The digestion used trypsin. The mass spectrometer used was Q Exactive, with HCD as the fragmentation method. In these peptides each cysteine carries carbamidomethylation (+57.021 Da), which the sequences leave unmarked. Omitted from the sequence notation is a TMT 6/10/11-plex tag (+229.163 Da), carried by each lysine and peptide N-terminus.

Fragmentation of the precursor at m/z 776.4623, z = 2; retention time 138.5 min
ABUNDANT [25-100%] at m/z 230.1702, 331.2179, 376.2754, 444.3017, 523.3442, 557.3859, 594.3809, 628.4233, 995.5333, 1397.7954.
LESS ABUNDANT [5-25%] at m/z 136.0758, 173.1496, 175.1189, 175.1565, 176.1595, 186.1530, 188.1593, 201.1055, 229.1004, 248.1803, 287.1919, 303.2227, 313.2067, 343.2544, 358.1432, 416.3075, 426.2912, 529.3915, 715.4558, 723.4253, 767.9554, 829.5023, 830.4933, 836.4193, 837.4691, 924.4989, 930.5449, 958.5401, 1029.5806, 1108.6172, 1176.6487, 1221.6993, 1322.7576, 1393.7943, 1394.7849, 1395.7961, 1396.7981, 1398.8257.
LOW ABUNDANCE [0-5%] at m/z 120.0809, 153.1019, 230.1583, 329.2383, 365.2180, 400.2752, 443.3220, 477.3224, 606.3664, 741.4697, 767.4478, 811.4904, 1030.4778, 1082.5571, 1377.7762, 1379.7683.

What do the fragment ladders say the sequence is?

In neutral form, the 2+ precursor at m/z 776.4623 has a mass of 1550.910 Da.

y series, read from the C-terminus, beginning at water plus a proton (19.018):
y1 376.2754: +357.2576 = K(+229.16)
y2 523.3442: +147.0688 = F
y3 594.3809: +71.0367 = A
y4 723.4253: +129.0444 = E
y5 837.4691: +114.0438 = N
y6 924.4989: +87.0298 = S
y7 995.5333: +71.0344 = A
y8 1108.6172: +113.0839 = L/I
y9 1221.6993: +113.0821 = L/I
From the final y ion to the whole peptide (MH+): 330.22 = T with the terminal +229.16

b series, N-terminal end first, starting from the mass of a proton (1.007):
b1 331.2179: +330.2106 = T with the terminal +229.16
b2 444.3017: +113.0838 = L/I
b3 557.3859: +113.0842 = L/I
b4 628.4233: +71.0374 = A
b5 715.4558: +87.0325 = S
b6 829.5023: +114.0465 = N
b7 958.5401: +129.0378 = E
b8 1029.5806: +71.0405 = A
b9 1176.6487: +147.0681 = F
Step from the final b ion to the whole peptide (MH+ - H2O): 357.26 = K(+229.16)

TLLASNEAFK matches; calculated mass 1550.907 Da. These steps cannot tell L from I.

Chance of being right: 0.99
Ions assigned: 120.0809: immonium F, 230.1702: cleaved tag, 303.2227: a1, 331.2179: b1, 376.2754: y1, 416.3075: a2, 426.2912: b2-H2O, 444.3017: b2, 523.3442: y2, 529.3915: a3, 557.3859: b3, 594.3809: y3, 628.4233: b4, 715.4558: b5, 723.4253: y4, 811.4904: b6-H2O, 829.5023: b6, 837.4691: y5, 924.4989: y6, 930.5449: a7, 958.5401: b7, 995.5333: y7, 1029.5806: b8, 1108.6172: y8, 1176.6487: b9, 1221.6993: y9